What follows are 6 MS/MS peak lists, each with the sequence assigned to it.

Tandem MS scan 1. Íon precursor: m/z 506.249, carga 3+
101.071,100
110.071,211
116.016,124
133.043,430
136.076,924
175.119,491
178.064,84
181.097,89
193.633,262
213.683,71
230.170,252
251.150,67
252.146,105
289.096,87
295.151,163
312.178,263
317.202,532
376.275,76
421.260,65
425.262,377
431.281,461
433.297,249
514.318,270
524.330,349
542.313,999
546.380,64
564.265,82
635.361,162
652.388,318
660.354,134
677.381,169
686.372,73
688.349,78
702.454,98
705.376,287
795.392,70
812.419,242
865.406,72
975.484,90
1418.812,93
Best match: (+229.16)-SSC(+57.02)C(+57.02)C(+57.02)SLGK(+229.16)
Assignment confidence: 90%
Assignments: 317.202 b1; 133.043 immonium C(cam); 230.170 tag ion; 433.297 y2; 564.265 b3; 376.275 y1; 546.380 y3

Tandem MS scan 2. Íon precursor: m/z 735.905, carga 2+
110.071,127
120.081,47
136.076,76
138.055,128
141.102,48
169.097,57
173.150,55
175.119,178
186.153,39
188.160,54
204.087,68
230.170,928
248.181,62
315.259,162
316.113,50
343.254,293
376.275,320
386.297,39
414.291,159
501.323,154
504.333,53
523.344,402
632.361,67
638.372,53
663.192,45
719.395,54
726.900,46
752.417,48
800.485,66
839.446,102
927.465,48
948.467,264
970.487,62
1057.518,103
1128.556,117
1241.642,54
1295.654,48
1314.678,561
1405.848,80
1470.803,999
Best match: (+229.16)-LASMSNDFK(+229.16)
Assignment confidence: 99%
Assignments: 1470.803 precursor; 230.170 tag ion; 523.344 y2; 376.275 y1; 343.254 b1; 948.467 b7; 315.259 a1; 414.291 b2; 501.323 b3; 1128.556 y8; 1057.518 y7; 839.446 y5; 632.361 b4; 970.487 y6; 719.395 b5; 638.372 y3; 752.417 y4; 120.081 immonium F; 726.900 precursor-H2O^2+; 386.297 a2

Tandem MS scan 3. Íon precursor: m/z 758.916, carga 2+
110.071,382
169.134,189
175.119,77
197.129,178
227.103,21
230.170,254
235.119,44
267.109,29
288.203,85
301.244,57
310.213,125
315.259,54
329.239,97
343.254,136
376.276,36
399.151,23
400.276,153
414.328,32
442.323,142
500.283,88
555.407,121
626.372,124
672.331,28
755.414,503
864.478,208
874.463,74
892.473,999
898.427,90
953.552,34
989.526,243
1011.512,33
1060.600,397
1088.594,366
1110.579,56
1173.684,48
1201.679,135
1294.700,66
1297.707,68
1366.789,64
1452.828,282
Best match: (+229.16)-LVLPEGDM(+15.99)ELR
Assignment confidence: 90%
Assignments: 230.170 tag ion; 442.323 b2; 343.254 b1; 555.407 b3; 898.427 y8-CH4SO; 500.283 y4-CH4SO; 288.203 y2; 175.119 y1; 1110.579 y10-CH4SO; 315.259 a1; 953.552 b7; 1011.512 y9-CH4SO; 414.328 a2; 672.331 y6-CH4SO

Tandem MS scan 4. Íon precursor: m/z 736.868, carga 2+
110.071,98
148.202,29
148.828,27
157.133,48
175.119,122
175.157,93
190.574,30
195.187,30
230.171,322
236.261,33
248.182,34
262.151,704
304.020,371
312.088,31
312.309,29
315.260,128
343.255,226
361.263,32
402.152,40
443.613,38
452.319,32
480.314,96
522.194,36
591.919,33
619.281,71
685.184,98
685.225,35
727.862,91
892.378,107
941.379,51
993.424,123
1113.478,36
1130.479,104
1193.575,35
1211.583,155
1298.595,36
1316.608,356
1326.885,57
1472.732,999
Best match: (+229.16)-LHTGSEGQGDSR
Assignment confidence: 99%
Assignments: 1472.732 precursor; 262.151 y2; 230.171 tag ion; 343.255 b1; 1211.583 b10; 315.260 a1; 993.424 y10; 175.119 y1; 892.378 y9; 1130.479 y11; 110.071 immonium H; 480.314 b2; 727.862 precursor-H2O^2+; 619.281 y6; 1193.575 b10-H2O; 452.319 a2

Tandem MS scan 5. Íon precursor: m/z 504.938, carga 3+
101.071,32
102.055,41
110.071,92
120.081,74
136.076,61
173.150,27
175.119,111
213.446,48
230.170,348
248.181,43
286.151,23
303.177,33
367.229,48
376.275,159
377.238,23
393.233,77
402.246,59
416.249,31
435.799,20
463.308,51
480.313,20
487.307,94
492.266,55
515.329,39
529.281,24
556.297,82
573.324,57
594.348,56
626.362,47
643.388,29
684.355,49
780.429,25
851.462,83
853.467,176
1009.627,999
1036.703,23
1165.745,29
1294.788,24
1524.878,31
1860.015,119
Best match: (+229.16)-YYQADQLVQR
Assignment confidence: 99%
Assignments: 230.170 tag ion; 175.119 y1; 556.297 b2; 393.233 b1; 136.076 immonium Y; 402.246 y3; 684.355 b3; 626.362 y5-NH3; 515.329 y4; 303.177 y2; 101.071 immonium Q; 643.388 y5; 286.151 y2-NH3

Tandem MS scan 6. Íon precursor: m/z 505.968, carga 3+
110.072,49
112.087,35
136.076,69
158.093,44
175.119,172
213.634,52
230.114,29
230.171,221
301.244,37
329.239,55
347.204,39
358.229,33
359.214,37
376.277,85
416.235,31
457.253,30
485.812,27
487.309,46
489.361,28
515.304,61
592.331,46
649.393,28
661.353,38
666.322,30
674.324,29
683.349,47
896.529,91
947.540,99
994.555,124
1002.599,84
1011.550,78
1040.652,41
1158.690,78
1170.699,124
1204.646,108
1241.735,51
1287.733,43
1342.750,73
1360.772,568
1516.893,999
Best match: (+229.16)-EGVPK(+229.16)AEATR
Assignment confidence: 90%
Assignments: 230.171 tag ion; 175.119 y1; 515.304 b3; 487.309 a3; 158.093 y1-NH3; 1040.652 b6; 347.204 y3; 359.214 b1; 112.087 immonium R-NH3; 416.235 b2; 230.114 y4-NH3^2+

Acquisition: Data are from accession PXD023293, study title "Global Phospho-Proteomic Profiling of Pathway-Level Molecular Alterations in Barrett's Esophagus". The sample comes from Homo sapiens. Proteolytic enzyme: trypsin. Run on Q Exactive HF-X. Where isotope peaks gave a fragment's charge, it was converted to its singly charged m/z.